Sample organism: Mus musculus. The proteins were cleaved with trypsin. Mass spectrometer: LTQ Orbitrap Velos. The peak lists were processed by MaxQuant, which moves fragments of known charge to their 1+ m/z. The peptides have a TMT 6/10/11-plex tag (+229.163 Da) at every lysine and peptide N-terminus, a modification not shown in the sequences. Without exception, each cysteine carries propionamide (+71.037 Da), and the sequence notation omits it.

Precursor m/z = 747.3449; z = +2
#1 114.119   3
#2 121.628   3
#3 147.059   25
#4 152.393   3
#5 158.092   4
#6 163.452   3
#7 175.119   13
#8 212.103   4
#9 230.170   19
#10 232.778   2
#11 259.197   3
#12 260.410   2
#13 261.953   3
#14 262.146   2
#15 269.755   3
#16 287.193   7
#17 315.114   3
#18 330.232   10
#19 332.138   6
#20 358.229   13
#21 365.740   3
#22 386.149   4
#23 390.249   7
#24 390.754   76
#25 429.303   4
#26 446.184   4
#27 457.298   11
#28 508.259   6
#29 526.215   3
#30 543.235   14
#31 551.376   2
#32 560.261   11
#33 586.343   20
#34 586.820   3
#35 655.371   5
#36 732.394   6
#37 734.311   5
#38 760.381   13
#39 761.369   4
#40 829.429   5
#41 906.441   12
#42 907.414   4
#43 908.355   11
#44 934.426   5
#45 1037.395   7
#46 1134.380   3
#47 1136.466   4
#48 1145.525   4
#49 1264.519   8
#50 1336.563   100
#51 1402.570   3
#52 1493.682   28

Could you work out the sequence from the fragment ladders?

The precursor's neutral mass is 1492.675 Da, given m/z 747.3449 and charge 2+.

From a start of water plus a proton (19.018), the y ions read from the C-terminal end:
y1 175.119: +156.101 = R
y 560.261: +385.142 = residues left unassigned
y 734.311: +174.050 = C(+71.04)
y 908.355: +174.044 = C(+71.04)
y 1037.395: +129.040 = E
y 1136.466: +99.071 = V
Last y -> MH+ (whole peptide): 357.22 = a gap consistent with Q, or A + G, after taking off the terminal +229.16

Series: b; read from: N-terminus; start: a proton (1.007):
b1 287.193: +286.186 = G with the terminal +229.16
b2 358.229: +71.036 = A
b3 457.298: +99.069 = V
b4 586.343: +129.045 = E
b5 760.381: +174.038 = C(+71.04)
b6 934.426: +174.045 = C(+71.04)
b8 1145.525: +211.099 = a gap consistent with N + P
The whole peptide (MH+ - H2O) lies 330.15 above the last b ion, matching a gap consistent with C(+71.04) + R

From b 1145.525, y 175.119 and the neutral mass: 174.05 = C(+71.04)

These singly charged ions give only part of the sequence: GAVECC{211.099}CR.

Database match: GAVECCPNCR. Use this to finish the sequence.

The gap of 211.099 is PN, calculated 211.096.
The whole peptide comes to 1492.679 Da, against 1492.675 measured.

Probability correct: 0.99
Annotation: precursor (1493.68); b4 (586.34); whole tag (230.17); y4-NH3 (543.24); b5 (760.38); b2 (358.23); y1 (175.12); a6 (906.44); y6 (908.36); b3 (457.30); y4 (560.26); a2 (330.23); b1 (287.19); y7 (1037.40); y2-NH3 (332.14); a5 (732.39); y5 (734.31); b6 (934.43); a3 (429.30); int CPN (386.15); b8 (1145.53); y3-NH3 (446.18); y1-NH3 (158.09); y8 (1136.47); a1 (259.20)